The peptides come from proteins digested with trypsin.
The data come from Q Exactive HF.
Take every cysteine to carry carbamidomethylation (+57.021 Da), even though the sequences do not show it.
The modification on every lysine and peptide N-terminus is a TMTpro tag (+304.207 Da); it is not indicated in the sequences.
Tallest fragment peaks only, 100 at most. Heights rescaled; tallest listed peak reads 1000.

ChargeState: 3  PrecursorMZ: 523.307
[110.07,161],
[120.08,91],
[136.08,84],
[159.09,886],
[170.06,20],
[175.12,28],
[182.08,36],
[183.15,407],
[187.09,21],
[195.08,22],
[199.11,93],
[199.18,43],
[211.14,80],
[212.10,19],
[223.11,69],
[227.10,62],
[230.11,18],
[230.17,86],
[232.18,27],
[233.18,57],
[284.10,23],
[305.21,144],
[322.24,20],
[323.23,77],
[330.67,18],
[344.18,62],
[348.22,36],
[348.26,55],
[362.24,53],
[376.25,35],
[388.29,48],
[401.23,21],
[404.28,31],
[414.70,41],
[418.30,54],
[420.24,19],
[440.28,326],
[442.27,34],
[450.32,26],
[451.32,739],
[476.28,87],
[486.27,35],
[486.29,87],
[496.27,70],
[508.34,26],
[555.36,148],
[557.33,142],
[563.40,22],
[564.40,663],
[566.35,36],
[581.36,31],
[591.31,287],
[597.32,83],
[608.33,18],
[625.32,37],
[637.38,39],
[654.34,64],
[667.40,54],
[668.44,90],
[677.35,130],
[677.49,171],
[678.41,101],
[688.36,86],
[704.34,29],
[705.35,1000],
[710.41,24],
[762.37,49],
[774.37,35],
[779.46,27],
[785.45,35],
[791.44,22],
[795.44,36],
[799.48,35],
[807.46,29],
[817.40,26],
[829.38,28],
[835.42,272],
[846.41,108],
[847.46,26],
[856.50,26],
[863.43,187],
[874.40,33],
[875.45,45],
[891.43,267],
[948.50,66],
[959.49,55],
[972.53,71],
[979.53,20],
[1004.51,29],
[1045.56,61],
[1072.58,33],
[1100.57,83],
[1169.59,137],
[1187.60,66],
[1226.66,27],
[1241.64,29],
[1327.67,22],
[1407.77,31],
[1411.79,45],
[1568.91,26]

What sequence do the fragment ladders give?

Precursor m/z 523.307, charge 3+, neutral mass 1566.899 Da.

y series (read from the C-terminus; start 19.018, water plus a proton):
y1 451.32: +432.30 = K(+304.21)
y2 564.40: +113.08 = L/I
y3 677.49: +113.09 = L/I
Going from the last y ion to the whole peptide (MH+): 890.42 = a stretch that the mass alone does not identify

The b series is read from the N-terminus and starts from a proton (1.007):
b1 362.24: +361.23 = G with the terminal +304.21
b2 476.28: +114.04 = N
b3 591.31: +115.03 = D
b4 705.35: +114.04 = N
b5 891.43: +186.08 = W
b6 1004.51: +113.08 = L/I
From the final b ion to the whole peptide (MH+ minus water): 545.39 = maybe K(+304.21) + L/I; order not shown

Assigned peptide GNDNWLIK, theoretical mass 1566.902 Da. Note that the steps do not separate L from I.

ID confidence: 0.99
Peak identities: 159.09 Imm-W | 305.21 intact tag | 362.24 b1 | 451.32 y1 | 476.28 b2 | 564.40 y2 | 591.31 b3 | 677.35 a4 | 677.49 y3 | 705.35 b4 | 863.43 a5 | 874.40 b5-NH3 | 891.43 b5 | 1004.51 b6 | 1100.57 b7-NH3